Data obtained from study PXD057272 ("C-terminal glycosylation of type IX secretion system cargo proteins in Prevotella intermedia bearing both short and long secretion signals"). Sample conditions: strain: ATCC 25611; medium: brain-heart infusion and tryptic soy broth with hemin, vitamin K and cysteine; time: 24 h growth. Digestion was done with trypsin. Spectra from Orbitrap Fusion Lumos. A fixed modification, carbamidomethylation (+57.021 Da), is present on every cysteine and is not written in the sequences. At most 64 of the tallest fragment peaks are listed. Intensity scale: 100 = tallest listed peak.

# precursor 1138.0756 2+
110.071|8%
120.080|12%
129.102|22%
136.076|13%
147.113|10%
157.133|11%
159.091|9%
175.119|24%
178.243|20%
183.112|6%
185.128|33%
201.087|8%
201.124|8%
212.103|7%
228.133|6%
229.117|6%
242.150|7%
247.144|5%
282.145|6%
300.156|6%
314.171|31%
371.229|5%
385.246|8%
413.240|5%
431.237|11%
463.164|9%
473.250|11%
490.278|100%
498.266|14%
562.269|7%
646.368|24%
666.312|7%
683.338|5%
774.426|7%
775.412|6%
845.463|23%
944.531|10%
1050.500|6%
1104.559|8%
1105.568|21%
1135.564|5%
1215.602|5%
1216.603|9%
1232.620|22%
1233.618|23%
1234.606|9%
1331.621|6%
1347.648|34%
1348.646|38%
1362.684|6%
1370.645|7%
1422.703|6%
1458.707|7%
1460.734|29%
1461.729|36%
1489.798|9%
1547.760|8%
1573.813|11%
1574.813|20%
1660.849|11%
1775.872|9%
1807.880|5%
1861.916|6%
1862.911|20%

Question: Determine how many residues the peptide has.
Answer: Residue count: 21.

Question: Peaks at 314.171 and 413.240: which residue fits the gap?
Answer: Between the peaks lies a gap of 99.069, matching valine (V), for which the residue mass is 99.068.

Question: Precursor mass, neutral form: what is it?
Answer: Applying (m/z − 1.00728) × 2 yields 2274.137 Da.

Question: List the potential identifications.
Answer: LAEVSN(deam)SIIDQCVAQGVPFAR (probable, 95%)

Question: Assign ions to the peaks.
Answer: 175.12 is y1, 490.28 is y4, 646.37 is y6, 774.43 is y7, 845.46 is y8, 944.53 is y9, 1104.56 is y10, 1232.62 is y11, 1347.65 is y12, 1460.73 is y13, 1573.81 is y14, 1660.85 is y15, 1775.87 is y16, 1862.91 is y17, 185.13 is b2, 314.17 is b3, 413.24 is b4, 1331.62 is b12, 473.25 is y4-NH3, 1215.60 is y11-NH3, 157.13 is a2, 385.25 is a4, 183.11 is int. SI-H2O, 201.09 is int. AE, 201.12 is int. SI, 229.12 is int. EV, 282.15 is int. AEV-H2O, 300.16 is int. AEV, 120.08 is Imm-F, 1233.62 is y11 iso1, 1348.65 is y12 iso1, 1461.73 is y13 iso1, 1574.81 is y14 iso1